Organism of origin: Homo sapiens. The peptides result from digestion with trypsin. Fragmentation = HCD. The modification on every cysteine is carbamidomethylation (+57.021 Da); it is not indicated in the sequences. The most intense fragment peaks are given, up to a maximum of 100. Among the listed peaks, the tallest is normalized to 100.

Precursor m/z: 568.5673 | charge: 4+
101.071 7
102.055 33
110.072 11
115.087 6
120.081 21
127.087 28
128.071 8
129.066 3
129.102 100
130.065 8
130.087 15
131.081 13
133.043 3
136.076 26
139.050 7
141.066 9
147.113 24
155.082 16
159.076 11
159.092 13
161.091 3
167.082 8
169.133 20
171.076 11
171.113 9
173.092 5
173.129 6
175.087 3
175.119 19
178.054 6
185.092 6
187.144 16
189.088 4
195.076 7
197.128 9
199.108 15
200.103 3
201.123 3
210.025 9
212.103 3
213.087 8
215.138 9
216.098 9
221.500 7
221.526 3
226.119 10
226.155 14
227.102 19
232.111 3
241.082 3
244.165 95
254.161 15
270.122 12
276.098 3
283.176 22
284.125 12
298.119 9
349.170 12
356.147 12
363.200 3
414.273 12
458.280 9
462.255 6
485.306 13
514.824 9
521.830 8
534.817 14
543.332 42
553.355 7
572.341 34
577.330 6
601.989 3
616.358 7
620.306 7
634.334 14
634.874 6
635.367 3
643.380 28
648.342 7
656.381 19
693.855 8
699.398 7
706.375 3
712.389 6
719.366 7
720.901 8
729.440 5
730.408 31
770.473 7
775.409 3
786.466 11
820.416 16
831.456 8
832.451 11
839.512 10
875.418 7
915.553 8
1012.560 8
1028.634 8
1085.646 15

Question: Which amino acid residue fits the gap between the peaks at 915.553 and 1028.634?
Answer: Observed 113.081, residue mass 113.084, matched to leucine or isoleucine (L/I).

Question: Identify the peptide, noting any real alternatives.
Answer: (carb)-KKPRPPPALGPEETSASAGLPK
Posterior probability: 0.99

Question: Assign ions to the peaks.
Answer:
102.055  imm(E)
129.102  y1-H2O
130.087  y1-NH3
147.113  y1
216.098  internal SAG
226.155  y2-H2O
244.165  y2
283.176  b2-NH3
284.125  internal GPE
356.147  internal PEE
363.200  internal PPPA
414.273  y4
458.280  b8++
485.306  y5
514.824  b9++
534.817  b10-NH3++
543.332  b10++
553.355  b4
572.341  y6
616.358  internal PRPPPA
643.380  y7
656.381  b12++
720.901  b13++
730.408  y8
831.456  y9
915.553  b8
1028.634  b9

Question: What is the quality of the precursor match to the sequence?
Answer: From the calculated m/z, 568.5668, an error of +0.8 ppm follows.

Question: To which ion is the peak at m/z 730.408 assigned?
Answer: That's y8 at m/z 730.408, in other words the last 8 residues (SASAGLPK), charge 1+.

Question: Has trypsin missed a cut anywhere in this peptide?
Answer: Cleavage did not occur after K1; the total is 1.